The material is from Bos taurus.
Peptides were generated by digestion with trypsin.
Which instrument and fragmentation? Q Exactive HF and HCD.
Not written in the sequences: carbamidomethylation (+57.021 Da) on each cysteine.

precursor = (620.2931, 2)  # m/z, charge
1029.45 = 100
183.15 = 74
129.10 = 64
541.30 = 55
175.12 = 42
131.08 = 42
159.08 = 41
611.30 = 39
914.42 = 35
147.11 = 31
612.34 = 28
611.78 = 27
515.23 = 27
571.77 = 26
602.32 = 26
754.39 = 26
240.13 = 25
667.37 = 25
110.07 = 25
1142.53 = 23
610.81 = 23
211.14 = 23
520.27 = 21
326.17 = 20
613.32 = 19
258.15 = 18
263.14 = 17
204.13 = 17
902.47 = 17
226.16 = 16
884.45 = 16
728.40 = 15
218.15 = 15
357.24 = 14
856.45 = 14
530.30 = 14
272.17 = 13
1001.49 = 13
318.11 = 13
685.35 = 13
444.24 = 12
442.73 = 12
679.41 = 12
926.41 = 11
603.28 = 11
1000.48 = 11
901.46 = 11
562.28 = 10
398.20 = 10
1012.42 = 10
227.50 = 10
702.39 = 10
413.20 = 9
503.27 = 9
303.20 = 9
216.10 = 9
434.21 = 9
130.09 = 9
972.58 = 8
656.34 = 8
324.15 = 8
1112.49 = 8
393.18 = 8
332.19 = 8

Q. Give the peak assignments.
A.
- y1, 175.12
- y4, 530.30
- y5, 667.37
- y6, 754.39
- y7, 914.42
- y8, 1029.45
- y8 2+, 515.23
- y9, 1142.53
- y9 2+, 571.77
- b2, 211.14
- b3, 326.17
- y8-NH3, 1012.42
- a2, 183.15
- precursor-H2O 2+, 611.30
- precursor-NH3 2+, 611.78
- immonium H, 110.07

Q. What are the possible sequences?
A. PIDCSHQNLR
Posterior probability: 99%
Alternative assignments: none in contention

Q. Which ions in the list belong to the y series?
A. y1, y4, y5, y6, y7, y8 and y9.

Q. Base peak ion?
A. For m/z 1029.45, the assignment is y8: the last 8 residues (DCSHQNLR), charge 1+.

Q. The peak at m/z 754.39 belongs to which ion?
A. The peak at m/z 754.39 is assigned to y6, which represents the last 6 residues (SHQNLR), charge 1+.